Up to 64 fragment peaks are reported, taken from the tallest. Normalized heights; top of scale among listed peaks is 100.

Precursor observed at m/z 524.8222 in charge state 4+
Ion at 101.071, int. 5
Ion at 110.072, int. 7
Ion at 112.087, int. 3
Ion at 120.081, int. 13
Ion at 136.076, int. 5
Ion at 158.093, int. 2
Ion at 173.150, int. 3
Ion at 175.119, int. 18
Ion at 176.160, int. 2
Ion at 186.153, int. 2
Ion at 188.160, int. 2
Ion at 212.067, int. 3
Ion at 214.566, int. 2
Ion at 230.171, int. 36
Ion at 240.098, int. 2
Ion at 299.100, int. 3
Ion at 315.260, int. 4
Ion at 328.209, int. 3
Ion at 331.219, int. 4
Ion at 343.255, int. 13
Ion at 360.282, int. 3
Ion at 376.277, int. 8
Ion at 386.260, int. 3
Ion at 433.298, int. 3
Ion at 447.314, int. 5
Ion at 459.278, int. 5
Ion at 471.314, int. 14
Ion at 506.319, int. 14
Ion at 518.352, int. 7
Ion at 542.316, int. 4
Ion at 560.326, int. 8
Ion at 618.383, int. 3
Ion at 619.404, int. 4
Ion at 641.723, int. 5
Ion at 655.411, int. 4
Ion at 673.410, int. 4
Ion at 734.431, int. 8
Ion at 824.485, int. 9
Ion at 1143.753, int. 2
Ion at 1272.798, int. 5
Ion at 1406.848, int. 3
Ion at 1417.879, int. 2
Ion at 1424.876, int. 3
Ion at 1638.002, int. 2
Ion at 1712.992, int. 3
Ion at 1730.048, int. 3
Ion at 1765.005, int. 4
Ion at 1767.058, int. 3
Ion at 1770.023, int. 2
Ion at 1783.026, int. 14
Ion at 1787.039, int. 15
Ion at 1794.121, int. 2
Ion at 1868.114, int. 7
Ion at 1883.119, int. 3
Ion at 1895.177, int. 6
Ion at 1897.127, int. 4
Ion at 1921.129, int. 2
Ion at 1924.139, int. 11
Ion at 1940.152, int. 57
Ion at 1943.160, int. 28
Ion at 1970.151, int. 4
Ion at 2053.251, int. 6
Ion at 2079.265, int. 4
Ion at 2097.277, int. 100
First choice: [+229.1629]-TQTLLK[+229.1629]EYK[+229.1629]ER
Confidence: 0.90
Runners-up: none
Modified residues: a TMT 6/10/11-plex tag on the N-terminus, a TMT 6/10/11-plex tag on K6 and a TMT 6/10/11-plex tag on K9
Mass error: -0.6 ppm
Explained intensity: 22%
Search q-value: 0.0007
Source protein: Nucleolar protein 14 (NOP14, P78316)
Protein positions: 67-77
Taxon: Homo sapiens
Residues whose order the peaks leave open: L5-K6, Y8-E10
Assigned peaks:
101.071 imm(Q)
112.087 imm(R-NH3)
136.076 imm(Y)
158.093 y(1)-NH3
175.119 y(1)
230.171 intact tag
331.219 b(1)
459.278 b(2)
542.316 b(3)-H2O
560.326 b(3)
673.410 b(4)
824.485 y(4)
1143.753 b(6)
1272.798 b(7)
1406.848 y(7)-NH3
1638.002 y(9)

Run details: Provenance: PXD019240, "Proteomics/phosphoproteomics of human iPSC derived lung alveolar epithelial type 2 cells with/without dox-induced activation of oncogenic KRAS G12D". Sample species: Homo sapiens. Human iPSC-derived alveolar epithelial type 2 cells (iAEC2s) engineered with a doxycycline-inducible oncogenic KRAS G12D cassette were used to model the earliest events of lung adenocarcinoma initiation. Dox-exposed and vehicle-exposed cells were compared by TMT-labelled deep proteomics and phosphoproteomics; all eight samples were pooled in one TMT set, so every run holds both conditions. Sample conditions: strain: iPSC line with NKX2-1 GFP and SFTPC tdTomato reporters; material: iPSC-derived alveolar epithelial type 2 cells; genotype: doxycycline-inducible KRAS G12D in AAVS1; extract: whole proteome; tmt mix: doxycycline vs vehicle. The digestion used trypsin. Mass spectrometer used: Q Exactive HF-X. Peaks come from MaxQuant's processed lists, in which most multiply charged fragments are given as 1+.